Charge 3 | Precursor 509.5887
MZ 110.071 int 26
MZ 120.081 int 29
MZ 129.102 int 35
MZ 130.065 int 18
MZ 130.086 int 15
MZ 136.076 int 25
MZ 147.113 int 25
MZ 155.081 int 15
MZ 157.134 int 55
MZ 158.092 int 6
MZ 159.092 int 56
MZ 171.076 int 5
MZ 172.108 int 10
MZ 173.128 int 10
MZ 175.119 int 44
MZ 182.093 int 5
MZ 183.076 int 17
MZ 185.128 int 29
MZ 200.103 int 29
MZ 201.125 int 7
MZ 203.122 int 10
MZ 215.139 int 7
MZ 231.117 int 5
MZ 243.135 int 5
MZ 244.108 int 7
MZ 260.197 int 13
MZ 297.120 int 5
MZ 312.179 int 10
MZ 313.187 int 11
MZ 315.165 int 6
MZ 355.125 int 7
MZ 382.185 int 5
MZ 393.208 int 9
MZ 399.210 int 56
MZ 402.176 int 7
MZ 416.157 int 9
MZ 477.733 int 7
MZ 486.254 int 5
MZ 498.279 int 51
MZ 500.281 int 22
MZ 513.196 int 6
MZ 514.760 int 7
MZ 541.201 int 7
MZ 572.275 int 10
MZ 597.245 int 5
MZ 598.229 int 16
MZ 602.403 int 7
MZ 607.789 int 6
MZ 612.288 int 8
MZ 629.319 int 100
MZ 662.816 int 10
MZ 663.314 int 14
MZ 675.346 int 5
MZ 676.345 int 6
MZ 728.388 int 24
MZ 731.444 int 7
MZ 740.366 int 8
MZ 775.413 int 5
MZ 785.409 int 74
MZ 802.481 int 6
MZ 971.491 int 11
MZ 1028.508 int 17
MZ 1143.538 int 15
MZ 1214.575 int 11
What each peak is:
y1 175.119
y2 312.179
y3 399.210
y4 498.279
y5 629.319
y5 2+ 315.165
y6 728.388
y7 785.409
y7 2+ 393.208
y8 971.491
y9 1028.508
y9 2+ 514.760
y10 1143.538
y10 2+ 572.275
y11 1214.575
y11 2+ 607.789
b2 185.128
b3 313.187
y1-NH3 158.092
y3-NH3 382.185
y5-NH3 612.288
y8-NH3 2+ 477.733
y12-H2O 2+ 662.816
y12-NH3 2+ 663.314
a2 157.134
AQ-CO internal 172.108
AQ internal 200.103
VM-CO internal 203.122
VM internal 231.117
GW internal 244.108
N[Deamidated]GWG internal 416.157
imm(H) 110.071
imm(W) 159.092
Peptide call: LAQAN[Deamidated]GWGVMVSHR
Confidence: 25%
Measured neutral mass: 1525.744 Da

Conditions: The sample comes from Homo sapiens. The sample: material: integrin adhesion complexes from keratinocytes; time: 72 h culture; extract: DTBP-crosslinked integrin adhesion complex isolation, in-gel trypsin digestion. The peptides come from proteins digested with trypsin. Source instrument: Q Exactive HF.